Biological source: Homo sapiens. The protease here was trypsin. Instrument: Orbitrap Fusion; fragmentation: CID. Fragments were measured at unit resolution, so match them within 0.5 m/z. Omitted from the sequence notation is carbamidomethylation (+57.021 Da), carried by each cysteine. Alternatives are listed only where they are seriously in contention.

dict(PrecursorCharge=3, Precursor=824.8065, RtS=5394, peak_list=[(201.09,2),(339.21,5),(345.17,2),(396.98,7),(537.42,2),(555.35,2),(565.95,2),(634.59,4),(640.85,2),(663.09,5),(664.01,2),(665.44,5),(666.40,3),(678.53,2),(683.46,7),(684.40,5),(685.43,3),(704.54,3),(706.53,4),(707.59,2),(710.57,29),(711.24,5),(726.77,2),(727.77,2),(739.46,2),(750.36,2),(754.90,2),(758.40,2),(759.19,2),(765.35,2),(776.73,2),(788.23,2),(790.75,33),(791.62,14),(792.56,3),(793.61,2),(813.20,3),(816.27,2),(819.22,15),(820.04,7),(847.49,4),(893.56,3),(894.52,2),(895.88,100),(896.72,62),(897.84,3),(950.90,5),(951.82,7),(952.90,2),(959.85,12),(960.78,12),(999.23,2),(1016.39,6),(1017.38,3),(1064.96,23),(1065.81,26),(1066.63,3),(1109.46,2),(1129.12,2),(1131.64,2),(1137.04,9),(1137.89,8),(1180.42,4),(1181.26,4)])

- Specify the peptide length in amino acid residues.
  The peptide has 24 residues.

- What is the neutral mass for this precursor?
  The calculation (m/z − 1.00728) × 3 returns 2471.398 Da.

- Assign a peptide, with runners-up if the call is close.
  LSGSPLQPIPASPPPQIPPGLRPR
P(correct): 99%

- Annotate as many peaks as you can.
  201.09 = b2 | 345.17 = b4 | 555.35 = b6 | 665.44 = b7-H2O | 683.46 = b7 | 706.53 = y13^2 | 710.57 = y20^3 | 790.75 = y15^2 | 819.22 = precursor-H2O^3 | 893.56 = b9 | 894.52 = b9 13C | 895.88 = y17^2 | 959.85 = y18^2 | 1064.96 = y20^2 | 1137.04 = y22^2 | 1180.42 = y23^2

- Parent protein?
  DNA-directed RNA polymerase I subunit RPA34 (POLR1G, O15446), residues 125 to 148.

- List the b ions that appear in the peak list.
  b2, b4, b6, b7 and b9.

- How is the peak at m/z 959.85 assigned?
  The peak at m/z 959.85 is the ion y18^2, which here means the last 18 residues (QPIPASPPPQIPPGLRPR), charge 2+.

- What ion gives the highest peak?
  Identity of m/z 895.88: y17^2 - the last 17 residues (PIPASPPPQIPPGLRPR), charge 2+.